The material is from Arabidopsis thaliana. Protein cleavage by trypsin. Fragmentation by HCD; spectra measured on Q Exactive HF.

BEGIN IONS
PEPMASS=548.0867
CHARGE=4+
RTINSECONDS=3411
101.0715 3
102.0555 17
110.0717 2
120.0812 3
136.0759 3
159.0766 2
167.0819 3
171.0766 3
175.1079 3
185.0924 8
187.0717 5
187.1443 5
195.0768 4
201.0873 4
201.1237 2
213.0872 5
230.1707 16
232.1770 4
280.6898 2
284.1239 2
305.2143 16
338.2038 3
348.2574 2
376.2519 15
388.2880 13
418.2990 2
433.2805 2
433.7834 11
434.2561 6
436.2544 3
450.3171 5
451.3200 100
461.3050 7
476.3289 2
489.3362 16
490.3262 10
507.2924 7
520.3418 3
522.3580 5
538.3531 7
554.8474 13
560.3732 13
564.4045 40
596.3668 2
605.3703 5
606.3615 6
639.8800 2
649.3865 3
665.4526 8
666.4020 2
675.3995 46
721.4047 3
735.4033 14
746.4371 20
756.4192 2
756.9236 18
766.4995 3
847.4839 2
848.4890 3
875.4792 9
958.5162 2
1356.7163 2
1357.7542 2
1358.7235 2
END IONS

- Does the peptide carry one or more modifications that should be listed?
  Yes, modified as follows: a TMTpro tag on the N-terminus, a TMTpro tag on K2 and a TMTpro tag on K11.

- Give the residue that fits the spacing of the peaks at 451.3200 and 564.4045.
  A difference of 113.0845 is observed; it matches leucine or isoleucine (L/I), residue mass 113.0841.

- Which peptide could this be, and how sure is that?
  [TMTpro]-EK[TMTpro]IETSTDILK[TMTpro]
Probability: 0.99

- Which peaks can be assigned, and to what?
  y1+ = 451.3200 | y2+ = 564.4045 | b8++ = 756.9236 | imm E = 102.0555 | tag ion = 305.2143 | b4++ = 554.8474 | b2++ = 433.7834 | b3++ = 490.3262 | b1+ = 434.2561 | b5++ = 605.3703 | b5-H2O++ = 596.3668 | b6-H2O++ = 639.8800
Apparently also in the isolation window: [TMTpro]-ALADAETTIK[TMTpro], 3+, precursor 547.66. Ions: b2+ = 489.3362 | b3+ = 560.3732 | y3+ = 665.4526 | b4+ = 675.3995 | b5+ = 746.4371 | y4+ = 766.4995 | b6+ = 875.4792